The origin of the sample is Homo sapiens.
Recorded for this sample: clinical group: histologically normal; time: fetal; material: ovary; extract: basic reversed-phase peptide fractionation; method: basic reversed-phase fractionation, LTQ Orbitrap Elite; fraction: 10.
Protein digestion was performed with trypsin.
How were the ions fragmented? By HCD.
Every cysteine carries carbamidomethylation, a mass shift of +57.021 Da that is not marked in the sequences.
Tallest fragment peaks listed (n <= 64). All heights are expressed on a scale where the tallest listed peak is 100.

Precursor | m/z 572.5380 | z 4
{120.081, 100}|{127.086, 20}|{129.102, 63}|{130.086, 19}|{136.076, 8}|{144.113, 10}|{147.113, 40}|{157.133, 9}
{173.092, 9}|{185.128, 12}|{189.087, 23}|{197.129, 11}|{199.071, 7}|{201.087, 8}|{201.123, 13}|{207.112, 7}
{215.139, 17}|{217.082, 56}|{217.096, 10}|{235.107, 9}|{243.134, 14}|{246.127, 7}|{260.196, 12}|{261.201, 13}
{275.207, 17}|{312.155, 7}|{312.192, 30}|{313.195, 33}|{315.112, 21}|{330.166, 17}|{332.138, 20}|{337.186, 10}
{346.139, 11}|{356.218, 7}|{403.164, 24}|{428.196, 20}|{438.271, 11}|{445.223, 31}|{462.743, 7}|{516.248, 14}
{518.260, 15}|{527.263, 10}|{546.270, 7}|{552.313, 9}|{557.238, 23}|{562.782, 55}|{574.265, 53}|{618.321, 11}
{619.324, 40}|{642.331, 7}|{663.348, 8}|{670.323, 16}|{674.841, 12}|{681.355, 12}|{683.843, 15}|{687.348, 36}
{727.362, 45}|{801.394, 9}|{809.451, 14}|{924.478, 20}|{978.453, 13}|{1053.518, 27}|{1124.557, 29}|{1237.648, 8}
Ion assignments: y1 (147.113) | y2 (275.207) | y3 (438.271) | y4 (552.313) | y5 (681.355) | y6 (809.451) | y7 (924.478) | y7++ (462.743) | y8 (1053.518) | y8++ (527.263) | y9 (1124.557) | y9++ (562.782) | y10 (1237.648) | y10++ (619.324) | y11++ (683.843) | y12++ (727.362) | b2 (332.138) | b3 (445.223) | b4 (574.265) | b5 (687.348) | y1-H2O (129.102) | y1-NH3 (130.086) | y5-H2O (663.348) | y8-H2O++ (518.260) | y11-H2O++ (674.841) | b2-NH3 (315.112) | b3-NH3 (428.196) | b4-NH3 (557.238) | b5-NH3 (670.323) | a1 (144.113) | a4 (546.270) | internal LA-CO (157.133) | internal AE-CO (173.092) | internal LA (185.128) | internal SE-CO (189.087) | internal SE-H2O (199.071) | internal AE (201.087) | internal FS-CO (207.112) | internal LE-CO (215.139) | internal SE (217.082) | internal FS-H2O (217.096) | internal FS (235.107) | internal LE (243.134) | internal SEL-H2O (312.155) | internal SEL (330.166) | internal LEL (356.218) | internal CLE (403.164) | internal CLEL (516.248) | imm. F (120.081) | imm. Y (136.076)
Plausible peptides:
- [Carbamyl]-KCLELFSELAEDKENYKK, 99%
Intensity explained: 84%
Bond coverage: 16 of 17
Protein: Heat shock protein HSP 90-beta (HSP90AB1, P08238)
Residues: 411-428
Precursor neutral mass: 2286.123 Da
Stretches of unproven order: K1-C2